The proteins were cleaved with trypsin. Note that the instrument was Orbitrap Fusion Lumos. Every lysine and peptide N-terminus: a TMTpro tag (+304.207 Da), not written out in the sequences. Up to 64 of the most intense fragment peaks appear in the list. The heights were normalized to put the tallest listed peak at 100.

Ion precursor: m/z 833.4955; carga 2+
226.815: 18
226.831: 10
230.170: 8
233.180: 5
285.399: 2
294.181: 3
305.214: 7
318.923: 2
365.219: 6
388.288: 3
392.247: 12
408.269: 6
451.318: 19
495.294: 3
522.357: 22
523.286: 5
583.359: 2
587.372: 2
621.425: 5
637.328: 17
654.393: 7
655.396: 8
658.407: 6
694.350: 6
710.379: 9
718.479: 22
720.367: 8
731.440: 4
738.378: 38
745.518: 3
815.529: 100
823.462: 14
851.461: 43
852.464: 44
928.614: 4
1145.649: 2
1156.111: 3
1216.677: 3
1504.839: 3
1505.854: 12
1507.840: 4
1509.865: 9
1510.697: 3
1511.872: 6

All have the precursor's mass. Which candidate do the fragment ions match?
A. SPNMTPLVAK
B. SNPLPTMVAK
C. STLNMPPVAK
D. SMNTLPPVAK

Answer: D, SMNTLPPVAK. Matched b and y ions per candidate: 4 for A, 4 for B, 8 for C and 12 for D.

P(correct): 99%
Marked peaks: int. PPV 294.181 | whole tag 305.214 | int. PPVA 365.219 | b1 392.247 | y5 2+ 408.269 | y1 451.318 | a2 495.294 | y2 522.357 | b2 523.286 | y3 621.425 | b3 637.328 | a4 710.379 | y4 718.479 | b4-H2O 720.367 | b4 738.378 | y5 815.529 | a5 823.462 | b5 851.461 | b5 isotope 852.464 | y6 928.614